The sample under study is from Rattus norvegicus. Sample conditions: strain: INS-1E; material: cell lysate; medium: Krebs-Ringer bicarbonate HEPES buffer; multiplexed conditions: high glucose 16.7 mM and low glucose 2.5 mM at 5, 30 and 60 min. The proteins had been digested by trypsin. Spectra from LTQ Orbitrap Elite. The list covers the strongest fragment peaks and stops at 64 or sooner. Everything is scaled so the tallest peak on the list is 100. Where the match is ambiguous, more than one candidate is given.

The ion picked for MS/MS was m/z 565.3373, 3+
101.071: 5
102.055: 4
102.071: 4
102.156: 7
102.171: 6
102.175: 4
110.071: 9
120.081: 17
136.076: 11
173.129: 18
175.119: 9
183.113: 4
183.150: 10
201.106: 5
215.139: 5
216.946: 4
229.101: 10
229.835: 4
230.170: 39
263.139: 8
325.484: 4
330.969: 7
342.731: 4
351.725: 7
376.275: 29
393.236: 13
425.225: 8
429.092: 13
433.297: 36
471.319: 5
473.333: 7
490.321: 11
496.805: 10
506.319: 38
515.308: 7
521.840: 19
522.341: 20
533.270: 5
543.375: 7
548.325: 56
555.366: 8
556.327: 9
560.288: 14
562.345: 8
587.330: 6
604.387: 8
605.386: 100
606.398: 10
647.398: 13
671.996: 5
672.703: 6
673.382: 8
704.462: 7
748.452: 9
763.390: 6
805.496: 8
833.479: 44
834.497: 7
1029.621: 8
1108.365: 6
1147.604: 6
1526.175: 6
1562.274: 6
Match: [TMT6plex]-YIVPMITVDGK[TMT6plex], probability 99%
Modifications: a TMT 6/10/11-plex tag on the N-terminus and a TMT 6/10/11-plex tag on K11; Formula: C73[13C]8H134N14[15N]2O20S; Theoretical neutral mass: 1692.9890 Da; Error: +0.6 ppm; Intensity explained: 51%; Bonds covered: 9 of 10; Source protein: Aldo-keto reductase family 1 member A1 (Akr1a1, P51635); Taxon: Rattus norvegicus; Precursor neutral mass: 1692.990 Da
Ion assignments:
y1: 376.275
y2: 433.297
y3: 548.325
y4: 647.398
y5: 748.452
b1: 393.236
b2: 506.319
b3: 605.386
b5: 833.479
PM-CO internal: 201.106
IT internal: 215.139
PM internal: 229.101
Y immonium: 136.076
intact tag: 230.170